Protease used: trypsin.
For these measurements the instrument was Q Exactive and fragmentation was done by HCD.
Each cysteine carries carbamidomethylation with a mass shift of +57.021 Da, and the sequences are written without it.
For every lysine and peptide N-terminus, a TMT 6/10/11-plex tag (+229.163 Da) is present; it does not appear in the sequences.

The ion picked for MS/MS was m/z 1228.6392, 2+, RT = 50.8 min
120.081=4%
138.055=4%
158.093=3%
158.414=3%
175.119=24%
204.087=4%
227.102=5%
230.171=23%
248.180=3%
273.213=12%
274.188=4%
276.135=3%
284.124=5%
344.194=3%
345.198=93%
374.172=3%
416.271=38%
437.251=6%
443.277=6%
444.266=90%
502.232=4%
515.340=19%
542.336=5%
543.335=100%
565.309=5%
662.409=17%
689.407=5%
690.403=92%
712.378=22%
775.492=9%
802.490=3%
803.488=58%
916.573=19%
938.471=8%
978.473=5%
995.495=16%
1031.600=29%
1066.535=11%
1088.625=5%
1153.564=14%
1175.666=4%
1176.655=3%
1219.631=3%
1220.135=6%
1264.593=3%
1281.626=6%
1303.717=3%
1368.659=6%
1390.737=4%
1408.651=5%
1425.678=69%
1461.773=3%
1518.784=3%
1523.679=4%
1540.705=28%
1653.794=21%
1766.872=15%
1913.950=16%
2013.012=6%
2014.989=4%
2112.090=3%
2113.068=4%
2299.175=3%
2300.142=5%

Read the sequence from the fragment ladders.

The precursor's neutral mass is 2455.264 Da, given m/z 1228.6392 and charge 2+.

y series, reading in from the C-terminus, initial value water plus a proton (19.018):
y1 175.119: +156.101 = R
y2 274.188: +99.069 = V
y3 437.251: +163.063 = Y
y4 565.309: +128.058 = Q
y5 712.378: +147.069 = F
y7 938.471: +226.093 = a gap that fits E + P (order open)
y8 995.495: +57.024 = G
y9 1066.535: +71.040 = A
y10 1153.564: +87.029 = S
y11 1281.626: +128.062 = Q
y12 1368.659: +87.033 = S
y13 1425.678: +57.019 = G
y14 1540.705: +115.027 = D
y15 1653.794: +113.089 = L/I
y16 1766.872: +113.078 = L/I
y17 1913.950: +147.078 = F
y18 2013.012: +99.062 = V
y19 2112.090: +99.078 = V
Going from the last y ion to the whole peptide (MH+): 344.18 = D with the terminal +229.16

b series | from N-terminus | start H+ (1.007):
b1 345.198: +344.191 = D with the terminal +229.16
b2 444.266: +99.068 = V
b3 543.335: +99.069 = V
b4 690.403: +147.068 = F
b5 803.488: +113.085 = L/I
b6 916.573: +113.085 = L/I
b7 1031.600: +115.027 = D
b8 1088.625: +57.025 = G
b10 1303.717: +215.092 = a gap that fits N + T, or Q + S (order open)
b11 1390.737: +87.020 = S
b12 1461.773: +71.036 = A

Combined: DVVFLLDGSQSAG<226.093>FQYVR. These steps give only the mass of each gap. Leu and Ile weigh the same, so both are written L.

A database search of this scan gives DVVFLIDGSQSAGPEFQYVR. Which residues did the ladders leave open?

PE accounts for the 226.093 gap (calc. 226.095).
The peptide's calculated mass is 2455.259 Da.

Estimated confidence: secure
Identified fragments:
- b_3, 543.335
- b_1, 345.198
- b_4, 690.403
- b_2, 444.266
- y_13, 1425.678
- b_5, 803.488
- a_2, 416.271
- b_7, 1031.600
- y_14, 1540.705
- y_1, 175.119
- tag ion, 230.171
- y_5, 712.378
- y_15, 1653.794
- b_6, 916.573
- a_3, 515.340
- a_4, 662.409
- y_8, 995.495
- y_17, 1913.950
- y_16, 1766.872
- y_10, 1153.564
- y_9, 1066.535
- a_5, 775.492
- y_7, 938.471
- y_12, 1368.659
- y_18, 2013.012
- p-NH3²⁺, 1220.135
- y_11, 1281.626
- y_3, 437.251
- int(PE), 227.102
- y_4, 565.309
- y_8-NH3, 978.473
- y_13-NH3, 1408.651
- int(GPE), 284.124
- b_8, 1088.625
- F immonium, 120.081
- y_14-NH3, 1523.679
- int(PEFQ), 502.232
- y_2, 274.188
- b_11, 1390.737
- y_19, 2112.090
- int(FQ), 276.135
- y_11-NH3, 1264.593
- p-H2O²⁺, 1219.631
- y_1-NH3, 158.093
- int(PEF), 374.172
- b_12, 1461.773
- b_10, 1303.717